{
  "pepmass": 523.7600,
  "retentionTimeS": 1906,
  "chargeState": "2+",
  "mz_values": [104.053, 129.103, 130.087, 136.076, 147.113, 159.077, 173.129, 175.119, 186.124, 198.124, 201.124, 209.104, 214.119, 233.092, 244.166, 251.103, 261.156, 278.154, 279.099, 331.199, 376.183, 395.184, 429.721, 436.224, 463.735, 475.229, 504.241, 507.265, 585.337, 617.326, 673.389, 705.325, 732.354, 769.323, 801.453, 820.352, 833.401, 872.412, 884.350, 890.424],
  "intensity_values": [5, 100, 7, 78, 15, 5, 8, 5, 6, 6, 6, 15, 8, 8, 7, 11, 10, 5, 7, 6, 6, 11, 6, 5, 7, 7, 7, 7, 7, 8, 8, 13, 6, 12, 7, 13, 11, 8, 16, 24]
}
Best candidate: (+57.02)-VGTDIQDNK (confidence 85%) or none of these (confidence 15%)
Explained intensity: 43%
Cleavages seen: 8 of 8
Measured neutral mass: 1045.505 Da
Residues the ladder does not order: none
What each peak is: 147.113: y1, 261.156: y2, 376.183: y3, 504.241: y4, 617.326: y5, 732.354: y6, 833.401: y7, 890.424: y8, 214.119: b2, 130.087: y1-NH3, 872.412: y8-H2O, 129.103: a1, 186.124: a2, 159.077: internal GT

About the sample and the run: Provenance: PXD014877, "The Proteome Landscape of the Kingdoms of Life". Experimental condition: organism: Gallus gallus; fraction: high-pH fraction 7. Digestion was done with trypsin. The measurements used Q Exactive as the mass spectrometer and HCD for fragmentation.